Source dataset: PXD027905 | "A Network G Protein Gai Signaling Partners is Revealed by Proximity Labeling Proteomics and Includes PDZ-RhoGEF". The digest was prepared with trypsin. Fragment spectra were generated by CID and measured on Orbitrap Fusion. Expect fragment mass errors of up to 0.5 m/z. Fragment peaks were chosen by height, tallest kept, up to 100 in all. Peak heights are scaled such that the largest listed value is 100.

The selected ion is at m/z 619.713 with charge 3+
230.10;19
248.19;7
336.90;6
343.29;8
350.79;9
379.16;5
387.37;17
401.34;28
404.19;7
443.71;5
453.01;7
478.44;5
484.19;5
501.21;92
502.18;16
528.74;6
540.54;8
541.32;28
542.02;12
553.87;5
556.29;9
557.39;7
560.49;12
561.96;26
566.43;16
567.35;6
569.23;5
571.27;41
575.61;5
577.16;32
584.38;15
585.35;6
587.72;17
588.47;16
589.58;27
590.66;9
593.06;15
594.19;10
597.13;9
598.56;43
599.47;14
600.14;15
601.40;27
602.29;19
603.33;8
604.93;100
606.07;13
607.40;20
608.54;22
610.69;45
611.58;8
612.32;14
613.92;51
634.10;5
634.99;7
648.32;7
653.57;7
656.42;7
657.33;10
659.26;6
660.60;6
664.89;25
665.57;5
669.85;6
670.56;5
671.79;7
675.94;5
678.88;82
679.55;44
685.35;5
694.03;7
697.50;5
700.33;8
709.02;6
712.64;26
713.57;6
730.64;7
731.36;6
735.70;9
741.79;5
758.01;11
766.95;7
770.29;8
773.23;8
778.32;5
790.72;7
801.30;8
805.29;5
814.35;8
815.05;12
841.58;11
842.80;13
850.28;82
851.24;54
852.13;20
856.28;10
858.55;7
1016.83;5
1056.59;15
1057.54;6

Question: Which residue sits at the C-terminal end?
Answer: Q, glutamine.

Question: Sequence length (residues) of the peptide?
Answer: Its length is 10 residues.

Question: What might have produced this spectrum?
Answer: [+229.1629]-LK[+229.1629]TPTK[+229.1629]PPC[+57.0215]Q, 0.95

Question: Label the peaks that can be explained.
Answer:
404.19	y3
501.21	y4
858.55	y5
1056.59	y7
528.74	y7(2+)
758.01	y9(2+)
343.29	b1
350.79	b2(2+)
401.34	b3(2+)
678.88	b6(2+)
856.28	b9(2+)
571.27	b9(3+)
484.19	y4-17
613.92	precursor-18(3+)
502.18	y4 M+1
1057.54	y7 M+1

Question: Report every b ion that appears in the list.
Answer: b1, b2, b3, b6 and b9.

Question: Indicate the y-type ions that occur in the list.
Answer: y3, y4, y5, y7 and y9.